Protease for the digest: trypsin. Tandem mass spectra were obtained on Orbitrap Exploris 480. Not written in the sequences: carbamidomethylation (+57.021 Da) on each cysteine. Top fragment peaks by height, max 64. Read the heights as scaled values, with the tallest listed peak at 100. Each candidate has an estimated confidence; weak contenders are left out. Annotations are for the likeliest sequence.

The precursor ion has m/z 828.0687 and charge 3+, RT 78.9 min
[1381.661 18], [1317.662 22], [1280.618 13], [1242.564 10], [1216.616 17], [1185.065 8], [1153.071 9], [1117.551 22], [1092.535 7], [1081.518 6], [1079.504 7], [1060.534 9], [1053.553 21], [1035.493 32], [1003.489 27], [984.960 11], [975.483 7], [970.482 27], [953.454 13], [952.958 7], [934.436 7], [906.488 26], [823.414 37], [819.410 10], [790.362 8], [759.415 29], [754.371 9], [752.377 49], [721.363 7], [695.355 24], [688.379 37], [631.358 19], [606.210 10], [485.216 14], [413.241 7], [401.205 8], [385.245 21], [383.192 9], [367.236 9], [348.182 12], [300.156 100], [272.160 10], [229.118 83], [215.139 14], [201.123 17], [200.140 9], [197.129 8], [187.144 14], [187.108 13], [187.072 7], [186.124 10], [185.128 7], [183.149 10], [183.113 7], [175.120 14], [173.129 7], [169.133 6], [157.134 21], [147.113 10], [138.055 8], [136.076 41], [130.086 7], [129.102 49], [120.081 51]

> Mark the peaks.
120.081,imm. F
136.076,imm. Y
157.134,AI-CO internal
175.120,y1
185.128,AI internal
186.124,GK internal
187.072,DA internal
187.144,IT-CO internal
197.129,IT-H2O internal
201.123,a2
215.139,IT internal
229.118,b2
272.160,a3
300.156,b3
348.182,y5++
385.245,a4
401.205,DAIT internal
413.241,b4
485.216,y3
631.358,y5-CH4SO
688.379,y6-CH4SO
695.355,y5
752.377,y6
759.415,y7-CH4SO
819.410,y14++
823.414,y7
906.488,y8-CH4SO
934.436,y16++
952.958,y17-CH4SO++
953.454,y8-NH3
970.482,y8
984.960,y17++
1003.489,y18-CH4SO++
1035.493,y18++
1053.553,y9-CH4SO
1117.551,y9
1185.065,y21++
1216.616,y10-CH4SO
1280.618,y10
1317.662,y11-CH4SO
1381.661,y11

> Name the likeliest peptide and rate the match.
IDAITTDDAGKTYFFAGPIYM[+15.9949]R
Confidence: 0.99
Other possibilities: none found

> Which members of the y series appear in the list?
y1, y3, y5, y6, y7, y8, y9, y10, y11, y14, y16, y17, y18 and y21.

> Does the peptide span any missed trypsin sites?
Number missed: 1, directly after K11.

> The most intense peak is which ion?
Ion: b3. m/z: 300.156. Corresponds to the first 3 residues (IDA), charge 1+.